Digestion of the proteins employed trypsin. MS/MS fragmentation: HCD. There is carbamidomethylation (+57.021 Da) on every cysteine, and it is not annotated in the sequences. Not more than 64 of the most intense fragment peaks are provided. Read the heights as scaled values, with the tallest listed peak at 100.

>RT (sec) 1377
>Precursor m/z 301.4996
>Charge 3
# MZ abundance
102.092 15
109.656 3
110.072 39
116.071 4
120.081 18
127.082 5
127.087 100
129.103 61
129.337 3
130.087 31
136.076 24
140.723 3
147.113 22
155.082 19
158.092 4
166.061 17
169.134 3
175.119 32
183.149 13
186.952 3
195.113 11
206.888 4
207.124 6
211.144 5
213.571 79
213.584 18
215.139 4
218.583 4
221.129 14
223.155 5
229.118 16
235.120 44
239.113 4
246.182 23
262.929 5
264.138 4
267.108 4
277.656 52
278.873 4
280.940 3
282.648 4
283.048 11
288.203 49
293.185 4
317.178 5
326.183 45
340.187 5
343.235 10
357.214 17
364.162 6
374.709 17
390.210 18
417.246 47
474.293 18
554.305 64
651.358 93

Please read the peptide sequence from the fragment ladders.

The uncharged mass of the precursor at m/z 301.4996 (3+) is 901.477 Da.

For the y series, read from the C-terminus and start from water plus a proton (19.018):
y1 175.119: +156.101 = R
y2 288.203: +113.084 = L/I
y3 417.246: +129.043 = E
y4 554.305: +137.059 = H
y5 651.358: +97.053 = P
Subtracting the last y ion from MH+: 251.13 = a gap (residues unknown)

Sequence with mass gaps: {251.13}PHELR. L is written for L/I.

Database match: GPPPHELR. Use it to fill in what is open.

Gap 251.13 -> GPP (251.127)
Whole peptide: calculated 901.477 Da, measured 901.477.

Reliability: 0.99
Fragment annotation:
175.119 → y(1) +R
288.203 → y(2) +L
417.246 → y(3) +E
554.305 → y(4) +H
277.656 → y(4)^2
651.358 → y(5) +P
326.183 → y(5)^2
374.709 → y(6)^2 +P
155.082 → b(2) +GP
158.092 → y(1)-17
317.178 → y(5)-18^2
127.087 → a(2)
195.113 → internal PP
207.124 → internal PH-28
235.120 → internal PH
239.113 → internal HE-28
267.108 → internal HE
364.162 → internal PHE
110.072 → immonium H